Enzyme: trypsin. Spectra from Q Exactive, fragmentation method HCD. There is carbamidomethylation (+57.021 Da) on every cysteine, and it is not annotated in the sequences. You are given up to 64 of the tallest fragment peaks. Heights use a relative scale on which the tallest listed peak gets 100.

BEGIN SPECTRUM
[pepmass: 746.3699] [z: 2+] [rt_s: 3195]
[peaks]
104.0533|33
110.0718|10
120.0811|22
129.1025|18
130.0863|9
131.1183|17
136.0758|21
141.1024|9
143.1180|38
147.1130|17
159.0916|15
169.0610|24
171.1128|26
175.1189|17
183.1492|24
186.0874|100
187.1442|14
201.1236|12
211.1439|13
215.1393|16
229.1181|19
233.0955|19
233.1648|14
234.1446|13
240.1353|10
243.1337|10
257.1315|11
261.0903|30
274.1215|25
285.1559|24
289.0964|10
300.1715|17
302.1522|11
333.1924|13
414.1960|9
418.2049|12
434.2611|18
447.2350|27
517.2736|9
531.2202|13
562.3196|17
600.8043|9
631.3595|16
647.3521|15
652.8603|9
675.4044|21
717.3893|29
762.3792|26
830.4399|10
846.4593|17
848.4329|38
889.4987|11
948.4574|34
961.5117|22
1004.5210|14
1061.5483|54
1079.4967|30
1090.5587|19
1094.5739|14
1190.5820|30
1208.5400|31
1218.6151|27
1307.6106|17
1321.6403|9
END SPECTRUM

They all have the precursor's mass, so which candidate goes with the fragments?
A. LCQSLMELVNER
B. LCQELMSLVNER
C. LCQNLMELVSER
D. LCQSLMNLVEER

B, sequence LCQELMSLVNER.

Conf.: confident, 99%
Labelled peaks:
y7 848.4329
immonium M 104.0533
y6 717.3893
y10 1218.6151
b2 274.1215
y8 961.5117
y9 1090.5587
y1 175.1189
b4 531.2202
y3 418.2049
y10-H2O^2 600.8043
y4 517.2736
Apparently also in the isolation window: GQVEMWDTVNWK (2+, m/z 746.85): y1 147.1130, b2 186.0874, b3 285.1559, y2 333.1924, b4 414.1960, y3 447.2350, y5 647.3521, y6 762.3792, y7 948.4574, y8 1079.4967, y9 1208.5400, y10 1307.6106